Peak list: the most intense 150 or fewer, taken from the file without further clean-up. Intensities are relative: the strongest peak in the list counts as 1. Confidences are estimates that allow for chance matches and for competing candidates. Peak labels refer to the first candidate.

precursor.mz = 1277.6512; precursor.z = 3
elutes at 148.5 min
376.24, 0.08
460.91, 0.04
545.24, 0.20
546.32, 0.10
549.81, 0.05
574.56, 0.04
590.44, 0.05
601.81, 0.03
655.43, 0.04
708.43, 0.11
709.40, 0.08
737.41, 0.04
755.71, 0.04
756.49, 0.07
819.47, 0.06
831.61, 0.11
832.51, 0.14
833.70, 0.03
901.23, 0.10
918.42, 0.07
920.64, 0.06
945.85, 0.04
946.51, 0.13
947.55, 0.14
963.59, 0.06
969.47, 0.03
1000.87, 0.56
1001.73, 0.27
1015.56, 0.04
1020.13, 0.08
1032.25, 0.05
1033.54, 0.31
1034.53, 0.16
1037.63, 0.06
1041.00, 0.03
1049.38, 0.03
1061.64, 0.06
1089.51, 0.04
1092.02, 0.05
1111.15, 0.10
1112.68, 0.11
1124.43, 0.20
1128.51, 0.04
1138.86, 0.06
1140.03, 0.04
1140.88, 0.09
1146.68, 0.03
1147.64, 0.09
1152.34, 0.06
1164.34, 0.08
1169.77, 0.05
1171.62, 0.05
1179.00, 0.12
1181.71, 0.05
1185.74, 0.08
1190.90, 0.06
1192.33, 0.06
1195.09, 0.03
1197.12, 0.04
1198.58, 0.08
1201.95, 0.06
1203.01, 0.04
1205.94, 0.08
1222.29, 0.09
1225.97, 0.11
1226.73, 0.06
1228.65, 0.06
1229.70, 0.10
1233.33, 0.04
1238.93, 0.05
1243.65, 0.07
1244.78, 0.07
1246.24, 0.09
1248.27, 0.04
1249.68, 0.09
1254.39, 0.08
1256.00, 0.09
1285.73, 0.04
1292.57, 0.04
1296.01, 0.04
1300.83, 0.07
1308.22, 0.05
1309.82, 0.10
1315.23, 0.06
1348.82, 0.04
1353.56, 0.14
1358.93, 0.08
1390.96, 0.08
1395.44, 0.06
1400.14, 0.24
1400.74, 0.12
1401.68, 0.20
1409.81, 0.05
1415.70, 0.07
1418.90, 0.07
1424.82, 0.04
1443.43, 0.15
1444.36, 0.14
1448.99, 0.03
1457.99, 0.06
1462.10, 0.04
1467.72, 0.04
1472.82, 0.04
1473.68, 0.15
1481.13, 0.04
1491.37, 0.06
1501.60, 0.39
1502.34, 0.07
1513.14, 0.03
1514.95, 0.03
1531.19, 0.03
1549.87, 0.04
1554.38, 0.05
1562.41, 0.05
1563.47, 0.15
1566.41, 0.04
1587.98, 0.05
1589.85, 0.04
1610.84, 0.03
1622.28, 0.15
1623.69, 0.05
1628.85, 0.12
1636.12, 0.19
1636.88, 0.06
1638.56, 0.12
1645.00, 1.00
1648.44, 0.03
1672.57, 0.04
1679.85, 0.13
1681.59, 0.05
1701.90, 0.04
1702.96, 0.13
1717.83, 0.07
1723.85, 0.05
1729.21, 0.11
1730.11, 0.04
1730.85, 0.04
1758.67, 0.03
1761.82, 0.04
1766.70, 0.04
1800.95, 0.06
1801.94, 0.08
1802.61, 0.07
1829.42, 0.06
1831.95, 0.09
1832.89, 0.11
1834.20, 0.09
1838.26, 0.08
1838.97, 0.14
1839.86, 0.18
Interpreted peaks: 376.24: y(1); 831.61: y(5); 946.51: y(6); 1061.64: y(7); 1418.90: y(8); 1549.87: y(9); 1000.87: y(13)++; 1400.14: y(19)++; 1562.41: y(22)++; 545.24: b(3); 708.43: b(4); 918.42: b(6); 1033.54: b(7); 1146.68: b(8); 1309.82: b(9); 1472.82: b(10); 1831.95: b(13); 1443.43: b(20)++; 1622.28: b(23)++; 1400.74: y(8)-H2O; 1401.68: y(8)-NH3; 546.32: b(3) iso1; 1034.53: b(7) iso1; 1832.89: b(13) iso1
Possible sequences:
* [+229.1629]-AEDYPIDLYYLMDLSYSMK[+229.1629]DDLENVK[+229.1629] | 99%
Mods: a TMT 6/10/11-plex tag on the N-terminus, a TMT 6/10/11-plex tag on K19 and a TMT 6/10/11-plex tag on K26 | Molecular formula: C165[13C]12H271N32[15N]3O54S2 | Theoretical neutral mass: 3829.9291 Da | Mass error: +0.7 ppm | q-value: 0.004 | Species: Homo sapiens | Measured neutral mass: 3829.932 Da | Order taken from the database: A1-D3, P5-I6, L11-D13, L14-S17, L22-E23, N24-V25

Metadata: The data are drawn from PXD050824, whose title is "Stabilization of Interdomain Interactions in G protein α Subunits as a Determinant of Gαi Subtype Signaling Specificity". This one is from Homo sapiens. Proximity-labeling proteomics compared the interaction partners of the closely related G protein subunits Gαi1 and Gαi2 to explain why Gαi1 engages targets such as PDZ-RhoGEF more strongly. Labeled proteins were digested on bead, multiplexed with TMT 11-plex and fractionated, so each run mixes all conditions. The peptides result from digestion with trypsin. The instrument was Orbitrap Fusion, and the fragmentation method was CID. Fragment tolerance: 0.5 m/z.